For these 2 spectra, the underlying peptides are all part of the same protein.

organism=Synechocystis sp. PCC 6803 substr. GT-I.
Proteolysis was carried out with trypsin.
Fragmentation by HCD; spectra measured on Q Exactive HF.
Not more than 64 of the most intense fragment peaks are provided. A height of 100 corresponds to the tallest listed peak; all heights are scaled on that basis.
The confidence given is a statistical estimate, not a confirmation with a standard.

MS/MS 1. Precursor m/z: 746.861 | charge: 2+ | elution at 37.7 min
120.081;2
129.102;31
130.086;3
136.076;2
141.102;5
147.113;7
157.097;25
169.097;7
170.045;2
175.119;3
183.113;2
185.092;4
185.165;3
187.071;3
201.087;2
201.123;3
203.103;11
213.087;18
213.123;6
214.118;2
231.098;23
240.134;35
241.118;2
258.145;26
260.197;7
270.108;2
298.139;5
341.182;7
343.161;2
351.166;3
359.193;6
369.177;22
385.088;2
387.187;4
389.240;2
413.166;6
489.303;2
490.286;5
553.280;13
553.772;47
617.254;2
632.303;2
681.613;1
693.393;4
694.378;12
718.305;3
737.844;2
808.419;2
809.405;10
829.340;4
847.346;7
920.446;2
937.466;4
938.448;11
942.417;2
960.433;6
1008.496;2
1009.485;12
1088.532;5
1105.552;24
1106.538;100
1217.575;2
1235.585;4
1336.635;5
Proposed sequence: GVTEPAEDGFTQ(+0.98)IK
Posterior probability: 99%
Assigned peaks: 120.08: imm. F, 129.10: a2, 130.09: y1-NH3, 141.10: internal PA-CO, 147.11: y1, 157.10: b2, 169.10: internal PA, 183.11: internal VT-H2O, 201.09: internal AE, 201.12: internal VT, 203.10: internal TE-CO, 213.09: internal TE-H2O, 231.10: internal TE, 240.13: b3-H2O, 258.15: b3, 260.20: y2, 298.14: internal EPA, 359.19: a4, 369.18: b4-H2O, 387.19: b4, 389.24: y3, 413.17: internal PAED, 490.29: y4, 553.77: y10 2+, 617.25: internal PAEDGF, 694.38: y6, 809.41: y7, 938.45: y8, 1009.49: y9, 1088.53: y10-H2O, 1106.54: y10, 1217.58: y11-H2O, 1235.59: y11, 1336.64: y12

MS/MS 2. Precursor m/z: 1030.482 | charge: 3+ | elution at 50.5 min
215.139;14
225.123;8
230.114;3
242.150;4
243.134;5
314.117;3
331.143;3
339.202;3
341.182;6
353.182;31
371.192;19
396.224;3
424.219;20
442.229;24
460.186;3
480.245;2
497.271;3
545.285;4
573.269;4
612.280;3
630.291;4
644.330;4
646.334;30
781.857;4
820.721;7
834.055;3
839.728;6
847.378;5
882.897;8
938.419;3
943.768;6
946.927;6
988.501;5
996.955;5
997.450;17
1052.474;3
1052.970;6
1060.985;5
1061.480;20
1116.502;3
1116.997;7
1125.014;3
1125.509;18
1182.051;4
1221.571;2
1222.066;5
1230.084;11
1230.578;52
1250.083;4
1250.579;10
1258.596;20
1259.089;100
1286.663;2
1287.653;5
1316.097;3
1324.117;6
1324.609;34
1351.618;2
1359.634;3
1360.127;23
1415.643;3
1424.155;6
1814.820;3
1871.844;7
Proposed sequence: EIQAMGPLQQTQAMC(+57.02)DLAN(+0.98)RADTPLC(+57.02)R
Posterior probability: 95%
Assigned peaks: 215.14: a2, 225.12: b2-H2O, 230.11: internal QT, 242.15: internal IQ, 243.13: b2, 331.14: internal QAM, 339.20: internal PLQ, 353.18: b3-H2O, 371.19: b3, 396.22: internal GPLQ, 424.22: b4-H2O, 442.23: b4, 460.19: internal C(+57.02)DLA, 545.29: y4, 573.27: b5, 612.28: b6-H2O, 630.29: b6, 644.33: y11 2+, 646.33: y5, 781.86: y13 2+, 847.38: y14 2+, 882.90: y15 2+, 938.42: y16-NH3 2+, 946.93: y16 2+, 988.50: y8, 997.45: y17 2+, 1052.47: y18-H2O 2+, 1052.97: y18-NH3 2+, 1061.48: y18 2+, 1116.50: y19-H2O 2+, 1117.00: y19-NH3 2+, 1125.51: y19 2+, 1182.05: y20 2+, 1221.57: y21-H2O 2+, 1222.07: y21-NH3 2+, 1230.58: y21 2+, 1250.08: y22-H2O 2+, 1250.58: y22-NH3 2+, 1259.09: y22 2+, 1287.65: y11, 1316.10: y23-NH3 2+, 1324.61: y23 2+, 1351.62: y24-NH3 2+, 1360.13: y24 2+, 1415.64: y25-NH3 2+, 1424.16: y25 2+

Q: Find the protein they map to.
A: Orange carotenoid-binding protein (slr1963, P74102).

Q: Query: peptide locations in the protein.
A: EIQAMGPLQQTQAMCDLANRADTPLCR (70-96), GVTEPAEDGFTQIK (255-268).

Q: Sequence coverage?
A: Covered residues: 41/317 (13%).